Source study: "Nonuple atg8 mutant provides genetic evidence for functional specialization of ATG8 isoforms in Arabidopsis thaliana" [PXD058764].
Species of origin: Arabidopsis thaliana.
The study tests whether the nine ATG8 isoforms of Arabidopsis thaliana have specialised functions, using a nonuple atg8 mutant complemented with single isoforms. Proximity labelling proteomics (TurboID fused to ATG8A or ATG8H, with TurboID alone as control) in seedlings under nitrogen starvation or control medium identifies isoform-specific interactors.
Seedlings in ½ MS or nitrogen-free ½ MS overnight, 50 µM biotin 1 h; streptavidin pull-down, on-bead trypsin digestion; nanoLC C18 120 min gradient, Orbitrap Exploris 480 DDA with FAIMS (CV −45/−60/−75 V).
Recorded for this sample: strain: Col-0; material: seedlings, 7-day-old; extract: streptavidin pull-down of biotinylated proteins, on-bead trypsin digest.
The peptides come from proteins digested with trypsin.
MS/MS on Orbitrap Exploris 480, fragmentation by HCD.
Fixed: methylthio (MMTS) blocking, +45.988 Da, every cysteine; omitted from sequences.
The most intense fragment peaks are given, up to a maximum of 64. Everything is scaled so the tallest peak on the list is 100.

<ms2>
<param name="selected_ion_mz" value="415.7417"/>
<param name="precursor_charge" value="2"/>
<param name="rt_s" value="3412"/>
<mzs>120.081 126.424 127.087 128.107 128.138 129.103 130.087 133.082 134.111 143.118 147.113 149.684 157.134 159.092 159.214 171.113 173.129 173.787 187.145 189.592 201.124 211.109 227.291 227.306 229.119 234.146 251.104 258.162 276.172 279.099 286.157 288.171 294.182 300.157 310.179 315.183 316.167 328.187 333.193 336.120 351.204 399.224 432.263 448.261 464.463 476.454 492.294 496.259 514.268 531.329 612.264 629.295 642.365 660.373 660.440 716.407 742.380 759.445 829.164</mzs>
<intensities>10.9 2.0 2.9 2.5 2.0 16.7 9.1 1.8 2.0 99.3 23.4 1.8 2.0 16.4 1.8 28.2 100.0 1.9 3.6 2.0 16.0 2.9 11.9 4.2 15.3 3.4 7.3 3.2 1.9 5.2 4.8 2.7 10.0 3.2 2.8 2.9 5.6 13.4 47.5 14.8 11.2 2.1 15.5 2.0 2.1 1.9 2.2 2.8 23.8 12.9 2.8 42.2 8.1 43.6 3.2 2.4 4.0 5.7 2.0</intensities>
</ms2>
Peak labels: 129.103 y1-H2O; 130.087 y1-NH3; 143.118 a2; 147.113 y1; 159.092 immonium W; 171.113 b2; 201.124 VE-CO internal; 211.109 VE-H2O internal; 229.119 VE internal; 258.162 VW-CO internal; 286.157 VW internal; 300.157 b3; 310.179 VEV-H2O internal; 315.183 y2-H2O; 316.167 y2-NH3; 328.187 VEV internal; 333.193 y2; 399.224 b4; 432.263 y3; 514.268 EVVW internal; 531.329 y4; 642.365 y5-H2O; 660.373 y5; 759.445 y6
Peptide: AVEVVWK, 99%
Error: -1.1 ppm | Share of listed intensity explained: 60% | Backbone bonds with an ion: 6 of 6 | Observed mass: 829.469 Da | Order taken from the database: none